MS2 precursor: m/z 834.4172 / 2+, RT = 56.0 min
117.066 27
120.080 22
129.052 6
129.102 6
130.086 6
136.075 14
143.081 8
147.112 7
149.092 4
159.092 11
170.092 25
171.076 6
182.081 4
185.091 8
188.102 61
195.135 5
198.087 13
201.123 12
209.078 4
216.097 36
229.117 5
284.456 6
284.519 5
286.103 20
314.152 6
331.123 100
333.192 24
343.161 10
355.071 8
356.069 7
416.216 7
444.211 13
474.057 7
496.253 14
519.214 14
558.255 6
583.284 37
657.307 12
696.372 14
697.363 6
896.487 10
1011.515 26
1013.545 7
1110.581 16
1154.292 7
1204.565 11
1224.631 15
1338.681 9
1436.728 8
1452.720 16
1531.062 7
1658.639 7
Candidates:
1. [Carbamidomethyl]-SADLNVDSIISYWK (70%)
2. none of these (30%)
Observed mass: 1666.820 Da
Fragment matches: {"331.123": "b3", "188.102": "a2", "583.284": "y4", "216.097": "b2", "117.066": "a1", "1011.515": "y8", "333.192": "y2", "1110.581": "y9", "1452.720": "y12", "1224.631": "y10", "136.075": "immonium Y", "696.372": "y5", "496.253": "y3", "444.211": "b4", "198.087": "b2-H2O", "657.307": "b6", "201.123": "SI internal", "159.092": "immonium W", "343.161": "DLN internal", "896.487": "y7", "147.112": "y1", "416.216": "a4", "558.255": "b5", "129.102": "y1-H2O", "130.086": "y1-NH3", "229.117": "DL internal"}

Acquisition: Sample details: material: lung. Protease: trypsin. Fragmented by HCD.